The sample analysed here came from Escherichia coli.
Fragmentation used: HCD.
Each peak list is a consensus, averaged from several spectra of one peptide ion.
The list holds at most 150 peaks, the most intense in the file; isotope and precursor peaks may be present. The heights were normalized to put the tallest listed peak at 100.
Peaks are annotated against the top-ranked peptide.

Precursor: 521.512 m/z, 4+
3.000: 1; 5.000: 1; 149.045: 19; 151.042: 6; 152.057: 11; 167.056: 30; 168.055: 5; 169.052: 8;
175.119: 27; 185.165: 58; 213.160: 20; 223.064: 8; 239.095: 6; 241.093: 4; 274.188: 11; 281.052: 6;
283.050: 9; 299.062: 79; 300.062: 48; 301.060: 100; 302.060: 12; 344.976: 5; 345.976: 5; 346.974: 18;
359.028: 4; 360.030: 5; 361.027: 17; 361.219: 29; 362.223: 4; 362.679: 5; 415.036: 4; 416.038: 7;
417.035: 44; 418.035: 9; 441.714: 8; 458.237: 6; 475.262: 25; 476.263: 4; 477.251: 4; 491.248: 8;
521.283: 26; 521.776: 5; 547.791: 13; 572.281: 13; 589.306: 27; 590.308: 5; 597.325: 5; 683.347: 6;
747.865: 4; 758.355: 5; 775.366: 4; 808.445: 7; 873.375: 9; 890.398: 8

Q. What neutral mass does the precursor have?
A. 2082.019 Da, where the mass equals 4 times (m/z − 1.00728).

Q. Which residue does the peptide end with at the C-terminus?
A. Arginine [R].

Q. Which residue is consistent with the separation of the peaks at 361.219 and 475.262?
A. The gap equals 114.043 and corresponds to asparagine (N), which has a residue mass of 114.043.

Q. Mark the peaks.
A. 175.119 is y1, 274.188 is y2, 361.219 is y3, 475.262 is y4, 589.306 is y5, 775.366 is y7, 890.398 is y8, 213.160 is b2, 808.445 is b8, 547.791 is b11^2, 597.325 is b12^2, 683.347 is b14^2, 747.865 is b15^2, 458.237 is y4-NH3, 572.281 is y5-NH3, 873.375 is y8-NH3, 185.165 is a2, 362.223 is y3 iso1, 476.263 is y4 iso1, 590.308 is y5 iso1

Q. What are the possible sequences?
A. IVAGSRSHQTGVN(+0.98)GENNSVR (secure, 99%)

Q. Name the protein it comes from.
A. Antigen 43 (flu, P39180), residues 726 to 745.